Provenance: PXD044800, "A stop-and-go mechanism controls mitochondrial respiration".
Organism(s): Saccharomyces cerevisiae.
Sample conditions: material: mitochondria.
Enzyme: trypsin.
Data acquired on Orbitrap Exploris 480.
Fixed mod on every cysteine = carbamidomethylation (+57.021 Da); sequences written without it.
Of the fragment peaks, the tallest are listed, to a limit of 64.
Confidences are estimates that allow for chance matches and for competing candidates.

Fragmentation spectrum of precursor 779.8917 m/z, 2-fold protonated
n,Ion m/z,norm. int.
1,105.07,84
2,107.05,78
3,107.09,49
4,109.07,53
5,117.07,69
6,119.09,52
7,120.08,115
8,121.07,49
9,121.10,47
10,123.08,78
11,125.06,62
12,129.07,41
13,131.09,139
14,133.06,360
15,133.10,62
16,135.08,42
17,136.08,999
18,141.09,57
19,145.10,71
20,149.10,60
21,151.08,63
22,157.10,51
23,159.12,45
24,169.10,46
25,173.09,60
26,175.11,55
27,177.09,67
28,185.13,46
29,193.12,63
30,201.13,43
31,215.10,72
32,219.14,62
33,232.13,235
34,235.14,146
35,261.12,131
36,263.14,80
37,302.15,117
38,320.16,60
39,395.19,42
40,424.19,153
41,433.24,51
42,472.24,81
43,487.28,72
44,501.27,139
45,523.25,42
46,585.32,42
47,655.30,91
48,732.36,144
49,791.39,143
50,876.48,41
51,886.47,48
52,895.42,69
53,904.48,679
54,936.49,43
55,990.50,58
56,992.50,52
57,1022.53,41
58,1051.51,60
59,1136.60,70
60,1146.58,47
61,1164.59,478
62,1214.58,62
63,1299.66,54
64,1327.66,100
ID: ATFLKDDLPYYVN
P(correct): 99%
Competing matches: nothing close
Mods: none
Monoisotopic mass: 1557.7715 Da
Matched intensity: 67%
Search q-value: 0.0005
Source protein: Cytochrome b-c1 complex subunit 2, mitochondrial (QCR2, P07257)
Location: 91-103
Organism: Saccharomyces cerevisiae
Observed mass: 1557.769 Da
Termini: one end was not made by the enzyme
Order not fixed by the main ion series: A1-T2, K5-D7
Fragment annotation:
120.08	Imm-F
133.06	y(1)
136.08	Imm-Y
173.09	b(2)
215.10	y(2)-NH3
232.13	y(2)
235.14	internal YV-CO
261.12	internal PY
263.14	internal YV
302.15	b(3)-H2O
320.16	b(3)
395.19	y(3)
424.19	internal PYY
433.24	b(4)
472.24	internal LKDD
501.27	b(9)(2+)
523.25	internal PYYV
655.30	y(5)
791.39	b(7)
876.48	a(8)
886.47	b(8)-H2O
904.48	b(8)
1136.60	a(10)
1146.58	b(10)-H2O
1164.59	b(10)
1299.66	a(11)
1327.66	b(11)